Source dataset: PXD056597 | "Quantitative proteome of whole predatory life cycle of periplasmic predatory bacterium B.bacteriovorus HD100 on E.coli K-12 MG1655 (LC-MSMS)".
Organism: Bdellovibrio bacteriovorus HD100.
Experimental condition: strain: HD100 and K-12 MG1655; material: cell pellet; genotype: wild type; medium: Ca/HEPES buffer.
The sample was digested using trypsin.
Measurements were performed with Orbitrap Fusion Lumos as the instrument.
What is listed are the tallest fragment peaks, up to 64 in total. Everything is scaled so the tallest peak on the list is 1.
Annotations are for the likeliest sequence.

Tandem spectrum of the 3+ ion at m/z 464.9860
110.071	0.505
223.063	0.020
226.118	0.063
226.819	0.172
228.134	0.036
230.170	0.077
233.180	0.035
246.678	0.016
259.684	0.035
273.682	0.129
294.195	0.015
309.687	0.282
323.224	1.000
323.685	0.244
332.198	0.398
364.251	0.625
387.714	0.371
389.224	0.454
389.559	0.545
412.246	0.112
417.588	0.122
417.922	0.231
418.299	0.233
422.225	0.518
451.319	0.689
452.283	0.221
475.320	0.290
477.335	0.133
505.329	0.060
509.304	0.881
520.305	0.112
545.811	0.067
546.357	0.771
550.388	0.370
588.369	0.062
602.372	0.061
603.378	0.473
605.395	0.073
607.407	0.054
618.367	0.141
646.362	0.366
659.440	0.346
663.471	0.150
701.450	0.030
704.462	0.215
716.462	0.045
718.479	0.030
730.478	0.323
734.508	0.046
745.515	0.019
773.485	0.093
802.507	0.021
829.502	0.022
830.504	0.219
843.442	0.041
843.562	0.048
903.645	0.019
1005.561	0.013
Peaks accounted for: 418.30 -> b1, 451.32 -> y1, 546.36 -> b2, 550.39 -> y2, 659.44 -> b3, 663.47 -> y3, 730.48 -> b4, 734.51 -> y4, 843.56 -> b5
Best hit: (+304.21)-LQIALVK(+304.21)
Estimated confidence: confident
Modifications: a TMTpro tag on the N-terminus and a TMTpro tag on K7
Formula: C53[13C]14H119N11[15N]4O15
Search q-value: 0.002
From protein: SsrA-binding protein (smpB, Q6MQ46)
Position in protein: 118-124